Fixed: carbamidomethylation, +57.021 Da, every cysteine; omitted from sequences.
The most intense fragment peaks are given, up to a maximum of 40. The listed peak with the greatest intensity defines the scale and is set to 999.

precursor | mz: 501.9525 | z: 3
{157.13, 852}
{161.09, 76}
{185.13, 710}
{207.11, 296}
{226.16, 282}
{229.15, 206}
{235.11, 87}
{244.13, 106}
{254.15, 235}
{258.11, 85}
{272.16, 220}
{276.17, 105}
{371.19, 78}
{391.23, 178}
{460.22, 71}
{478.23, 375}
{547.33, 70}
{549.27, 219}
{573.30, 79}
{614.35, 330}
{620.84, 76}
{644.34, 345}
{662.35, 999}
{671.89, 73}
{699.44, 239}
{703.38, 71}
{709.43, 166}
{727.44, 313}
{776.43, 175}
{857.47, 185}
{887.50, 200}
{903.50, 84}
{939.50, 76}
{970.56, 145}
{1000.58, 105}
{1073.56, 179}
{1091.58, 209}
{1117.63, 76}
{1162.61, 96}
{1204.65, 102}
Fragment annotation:
- 229.15: y2
- 185.13: b2
- 272.16: b3
- 547.33: b5
- 662.35: b6
- 887.50: b8
- 1000.58: b9
- 727.44: y7-H2O
- 254.15: b3-H2O
- 644.34: b6-H2O
- 157.13: a2
- 207.11: internal-SF-CO
- 226.16: internal-PK
- 235.11: internal-SF
- 244.13: internal-KD
- 276.17: internal-FK
- 478.23: internal-SFKD
- 614.35: internal-PKISTS
Assignment: IASFKDPKISTSLP, near certain, 99%
Mods: none | Molecular formula: C69H114N16O21 | Precursor mass error: +0.8 ppm | Bond coverage: 7 of 13 | Protein's organism: Mus musculus | Precursor neutral mass: 1502.836 Da

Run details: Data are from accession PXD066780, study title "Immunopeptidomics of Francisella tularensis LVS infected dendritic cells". Which protease was used? None; the peptides were measured undigested. What were the spectra measured on? Q Exactive.